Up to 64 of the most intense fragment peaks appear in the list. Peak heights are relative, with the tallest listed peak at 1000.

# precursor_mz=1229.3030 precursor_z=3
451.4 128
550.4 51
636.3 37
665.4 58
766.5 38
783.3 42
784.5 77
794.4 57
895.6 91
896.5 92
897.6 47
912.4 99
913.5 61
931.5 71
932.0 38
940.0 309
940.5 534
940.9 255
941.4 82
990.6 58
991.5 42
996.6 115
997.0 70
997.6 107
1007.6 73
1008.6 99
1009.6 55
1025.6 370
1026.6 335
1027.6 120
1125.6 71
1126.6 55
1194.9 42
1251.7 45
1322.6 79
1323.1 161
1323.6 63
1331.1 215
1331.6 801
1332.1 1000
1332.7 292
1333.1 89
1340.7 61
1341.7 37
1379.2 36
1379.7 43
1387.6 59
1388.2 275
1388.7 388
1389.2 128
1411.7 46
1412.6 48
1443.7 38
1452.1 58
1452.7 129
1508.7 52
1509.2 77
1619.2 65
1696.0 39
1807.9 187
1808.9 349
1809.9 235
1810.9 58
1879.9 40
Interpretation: STLQQLLQLPQGEEEIPEQIANTETTEDVK[+304.2071], probability 0.90
Modifications: a TMTpro tag on K30 | Chemical formula: C152[13C]7H262N38[15N]2O59 | Theoretical neutral mass: 3684.8906 Da | Source protein: Condensin complex subunit 1 (NCAPD2, Q15021) | Measured neutral mass: 3684.887 Da
Peak annotations: 451.4 = y1; 550.4 = y2; 665.4 = y3; 766.5 = b7-H2O; 784.5 = b7; 794.4 = y4; 895.6 = y5; 912.4 = b8; 913.5 = b8 iso1; 940.5 = y14^2; 996.6 = y6; 997.0 = y15^2; 1007.6 = b9-H2O; 1008.6 = b9-NH3 or b18-H2O^2; 1025.6 = b9; 1331.6 = y21^2; 1340.7 = y9; 1341.7 = y9 iso1; 1388.2 = y22^2; 1411.7 = y10; 1412.6 = y10 iso1; 1807.9 = b16

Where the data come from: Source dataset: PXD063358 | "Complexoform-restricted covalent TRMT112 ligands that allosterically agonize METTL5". Sample origin: Homo sapiens. Experimental condition: strain: Ramos; material: cells; extract: streptavidin enrichment of probe-labelled proteins (protein-directed ABPP); method: TMT multiplex, MS3, Orbitrap; multiplexed conditions: DMSO or competitors FWG-1A, FWG-1B, FWG-2A, FWG-2B (50 µM, 3 h) followed by alkyne probes FWG-3A, FWG-3B, FWG-4A, FWG-4B (10 µM, 1 h); fraction: 05. Cleavage enzyme: trypsin. The technique used to fragment the peptides was CID. MS2 resolution: low (0.5 m/z tolerance).